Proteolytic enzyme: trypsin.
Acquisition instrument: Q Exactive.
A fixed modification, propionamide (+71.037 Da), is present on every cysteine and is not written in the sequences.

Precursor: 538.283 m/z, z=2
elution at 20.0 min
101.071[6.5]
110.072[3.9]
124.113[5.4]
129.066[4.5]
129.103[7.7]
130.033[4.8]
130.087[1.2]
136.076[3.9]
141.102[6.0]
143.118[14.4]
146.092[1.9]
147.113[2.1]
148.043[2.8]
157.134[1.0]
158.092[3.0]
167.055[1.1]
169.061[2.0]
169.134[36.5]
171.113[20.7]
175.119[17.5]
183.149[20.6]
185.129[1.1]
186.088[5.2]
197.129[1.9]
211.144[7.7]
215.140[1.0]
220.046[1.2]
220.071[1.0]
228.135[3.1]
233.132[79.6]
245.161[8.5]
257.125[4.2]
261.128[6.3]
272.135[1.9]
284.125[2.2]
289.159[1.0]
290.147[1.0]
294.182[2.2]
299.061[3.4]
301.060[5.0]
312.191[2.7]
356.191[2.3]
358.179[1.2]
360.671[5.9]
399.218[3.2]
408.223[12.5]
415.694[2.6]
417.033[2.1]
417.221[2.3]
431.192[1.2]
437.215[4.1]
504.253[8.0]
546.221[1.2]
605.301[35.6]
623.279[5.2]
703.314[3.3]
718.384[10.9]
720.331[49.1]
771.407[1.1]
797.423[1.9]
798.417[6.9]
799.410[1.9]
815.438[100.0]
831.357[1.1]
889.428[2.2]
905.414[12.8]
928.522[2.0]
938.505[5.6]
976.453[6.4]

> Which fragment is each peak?
y1 +R: 175.119
y2 +N: 289.159
y3 +Q: 417.221
y4 +S: 504.253
y5 +T: 605.301
y6 +I: 718.384
y7 +P: 815.438
y7(2+): 408.223
y8 +L: 928.522
b2 +M(ox)L: 261.128
b3 +P: 358.179
y1-17: 158.092
y2-17: 272.135
y7-18: 797.423
y7-17: 798.417
y7-18(2+): 399.218
b2-64: 197.129
b3-64: 294.182
a2: 233.132
int. LP-28: 183.149
int. LP: 211.144
int. IT: 215.140
int. PIT: 312.191
int. TSQN: 431.192
Imm-Q: 101.071

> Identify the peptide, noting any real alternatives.
- M(ox)LPITSQNR 99%
Probably co-isolated: VAGQPGEFDR (2+), giving b2 171.113, b3 228.135, y2 290.147, b4 356.191, y3 437.215, y5 623.279, y6 720.331, y8 905.414, y9 976.453